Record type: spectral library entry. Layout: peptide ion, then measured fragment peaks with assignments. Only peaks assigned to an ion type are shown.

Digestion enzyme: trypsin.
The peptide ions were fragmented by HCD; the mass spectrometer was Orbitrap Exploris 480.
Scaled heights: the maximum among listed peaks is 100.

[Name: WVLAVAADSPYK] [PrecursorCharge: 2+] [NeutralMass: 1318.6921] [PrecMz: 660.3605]
m/z RelativeIntensity label
129.103 17 y1-H2O+
136.076 19 imm(Y)
147.113 7 y1+
159.092 25 imm(W)
258.161 89 a2+
284.198 7 VLA internal
286.157 56 b2+
389.219 11 y3-H2O+
399.242 12 b3+
407.233 32 y3+
470.278 14 b4+
494.264 38 y4+
609.296 8 y5+
651.840 6 prec-NH3++
680.332 22 y6+
751.365 56 y7+
850.433 31 y8+
921.472 56 y9+
1034.558 100 y10+
1133.626 12 y11+
$$$$
Confidence in the match: firm, 99%